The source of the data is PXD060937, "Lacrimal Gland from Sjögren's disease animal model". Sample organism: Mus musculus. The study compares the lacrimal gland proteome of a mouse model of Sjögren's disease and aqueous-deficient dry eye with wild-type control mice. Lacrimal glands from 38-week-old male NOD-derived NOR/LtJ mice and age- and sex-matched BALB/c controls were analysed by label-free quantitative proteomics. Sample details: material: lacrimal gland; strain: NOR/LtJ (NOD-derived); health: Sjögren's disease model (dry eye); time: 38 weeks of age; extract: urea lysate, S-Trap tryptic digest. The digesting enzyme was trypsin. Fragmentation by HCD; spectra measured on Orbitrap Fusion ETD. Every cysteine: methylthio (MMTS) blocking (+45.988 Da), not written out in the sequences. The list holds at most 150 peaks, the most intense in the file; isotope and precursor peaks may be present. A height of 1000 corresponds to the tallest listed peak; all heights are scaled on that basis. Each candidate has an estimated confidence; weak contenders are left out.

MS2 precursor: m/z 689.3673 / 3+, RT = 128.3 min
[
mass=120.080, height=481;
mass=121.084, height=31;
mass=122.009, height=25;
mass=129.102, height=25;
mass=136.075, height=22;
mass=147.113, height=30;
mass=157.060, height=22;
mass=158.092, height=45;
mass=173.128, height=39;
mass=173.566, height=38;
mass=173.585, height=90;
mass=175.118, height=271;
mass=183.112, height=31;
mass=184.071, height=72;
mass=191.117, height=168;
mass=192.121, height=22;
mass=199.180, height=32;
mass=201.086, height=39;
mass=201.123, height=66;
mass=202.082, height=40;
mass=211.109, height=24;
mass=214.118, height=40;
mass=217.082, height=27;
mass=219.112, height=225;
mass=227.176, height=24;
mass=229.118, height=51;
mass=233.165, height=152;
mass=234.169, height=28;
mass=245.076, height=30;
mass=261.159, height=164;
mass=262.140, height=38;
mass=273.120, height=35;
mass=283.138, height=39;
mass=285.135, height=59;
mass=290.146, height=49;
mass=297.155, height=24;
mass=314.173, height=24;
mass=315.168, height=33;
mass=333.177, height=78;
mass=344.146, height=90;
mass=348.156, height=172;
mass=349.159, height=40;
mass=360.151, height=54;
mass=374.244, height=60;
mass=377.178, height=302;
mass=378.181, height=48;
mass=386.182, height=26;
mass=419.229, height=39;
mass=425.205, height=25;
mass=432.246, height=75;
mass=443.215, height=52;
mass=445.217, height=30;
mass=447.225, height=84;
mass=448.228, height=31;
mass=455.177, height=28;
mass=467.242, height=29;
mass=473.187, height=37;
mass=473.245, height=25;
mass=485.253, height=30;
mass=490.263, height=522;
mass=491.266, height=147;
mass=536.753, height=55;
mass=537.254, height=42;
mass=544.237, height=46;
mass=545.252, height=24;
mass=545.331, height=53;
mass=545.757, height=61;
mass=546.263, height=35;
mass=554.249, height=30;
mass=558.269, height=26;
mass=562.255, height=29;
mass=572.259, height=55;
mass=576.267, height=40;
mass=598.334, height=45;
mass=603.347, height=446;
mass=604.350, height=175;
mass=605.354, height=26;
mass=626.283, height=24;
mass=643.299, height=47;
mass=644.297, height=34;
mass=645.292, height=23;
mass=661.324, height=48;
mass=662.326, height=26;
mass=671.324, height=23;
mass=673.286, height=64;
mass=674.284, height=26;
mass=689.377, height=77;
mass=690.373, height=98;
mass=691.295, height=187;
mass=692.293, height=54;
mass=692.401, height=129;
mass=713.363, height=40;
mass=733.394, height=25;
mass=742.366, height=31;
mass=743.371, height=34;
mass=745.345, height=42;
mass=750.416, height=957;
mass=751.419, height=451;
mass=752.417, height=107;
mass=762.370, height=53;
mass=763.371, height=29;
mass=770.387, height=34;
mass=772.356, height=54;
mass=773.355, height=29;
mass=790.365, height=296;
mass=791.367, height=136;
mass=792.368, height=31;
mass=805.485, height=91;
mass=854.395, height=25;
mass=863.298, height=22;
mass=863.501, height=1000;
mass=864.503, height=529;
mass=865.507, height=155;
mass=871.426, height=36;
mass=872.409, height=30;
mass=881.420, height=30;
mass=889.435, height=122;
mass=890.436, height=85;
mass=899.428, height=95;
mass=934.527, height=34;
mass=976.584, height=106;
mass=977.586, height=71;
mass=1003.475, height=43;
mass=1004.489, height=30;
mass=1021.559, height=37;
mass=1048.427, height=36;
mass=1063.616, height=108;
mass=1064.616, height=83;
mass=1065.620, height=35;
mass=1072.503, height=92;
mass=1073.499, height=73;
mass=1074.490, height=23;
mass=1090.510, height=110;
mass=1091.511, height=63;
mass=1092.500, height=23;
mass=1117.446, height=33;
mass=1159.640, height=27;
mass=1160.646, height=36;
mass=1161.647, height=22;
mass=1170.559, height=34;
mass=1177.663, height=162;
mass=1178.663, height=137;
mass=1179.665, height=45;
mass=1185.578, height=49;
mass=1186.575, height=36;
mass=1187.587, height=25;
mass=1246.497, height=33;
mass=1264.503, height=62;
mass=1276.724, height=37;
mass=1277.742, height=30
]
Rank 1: FAEVEDVVNSILFLLSDR
P(correct): 99%
Alternatives: n/a
Calculated mass: 2065.0732 Da
Error: +3.3 ppm
Protein's organism: Mus musculus
Residues whose order the peaks leave open: F1-A2
Annotated peaks:
y7: 863.501
y6: 750.416
y7 isotope: 864.503
y4: 490.263
imm(F): 120.080
y6 isotope: 751.419
y5: 603.347
y3: 377.178
b7: 790.365
y1: 175.118
b2: 219.112
b6: 691.295
y5 isotope: 604.350
b3: 348.156
a2: 191.117
int. LF: 261.159
y10: 1177.663
y7 2nd isotope: 865.507
int. LF-CO: 233.165
y4 isotope: 491.266
y10 isotope: 1178.663
b7 isotope: 791.367
b8: 889.435
b10: 1090.510
y9: 1063.616
y6 2nd isotope: 752.417
y8: 976.584
b10-H2O: 1072.503
int. VED: 344.146
b8 isotope: 890.436
b4: 447.225
y9 isotope: 1064.616
b10-H2O isotope: 1073.499
int. NS-H2O: 184.071
y8 isotope: 977.586
int. SI: 201.123
b6-H2O: 673.286
b10 isotope: 1091.511
int. ILF: 374.244
b6 isotope: 692.293
y3-NH3: 360.151
b7-H2O: 772.356
a7: 762.370
int. VEDV: 443.215
int. EV: 229.118
y2: 290.146
b11-H2O: 1185.578
y3 isotope: 378.181
y1-NH3: 158.092
y10 2nd isotope: 1179.665
b9: 1003.475
int. VN: 214.118
b5: 576.267
b3 isotope: 349.159
int. NS: 202.082
a4: 419.229
int. SI-CO: 173.128
int. AE: 201.086
int. EVED: 473.187
y11: 1276.724
y10-H2O isotope: 1160.646
b11-H2O isotope: 1186.575
b8-H2O: 871.426
y2-NH3: 273.120
y9 2nd isotope: 1065.620
int. NSI: 315.168
int. IL-CO: 199.180
b4 isotope: 448.228
imm(F) isotope: 121.084
b7 2nd isotope: 792.368
int. SI-H2O: 183.112
int. ED: 245.076
a7 isotope: 763.371
b7-H2O isotope: 773.355
int. LF-CO isotope: 234.169
int. ED-CO: 217.082
y10-H2O: 1159.640
y5 2nd isotope: 605.354
b6-H2O isotope: 674.284
y6-NH3: 733.394
b11-H2O 2nd isotope: 1187.587
int. NSI-H2O: 297.155
int. EV-H2O: 211.109
int. IL: 227.176
int. DVV: 314.173
a2 isotope: 192.121
y10-H2O 2nd isotope: 1161.647
Likely interfering peptide: FHTVIDGECSEIFLVADK [z=3] - y1 147.113, y2 262.140, b2 285.135, y3 333.177, b3 386.182, y4 432.246, b4 485.253, y5 545.331, b5 598.334, y6 692.401, b6 713.363, b7 770.387, y7 805.485, b8 899.428, y8 934.527, y9 1021.559, b9 1048.427, y10 1170.559, b11 1264.503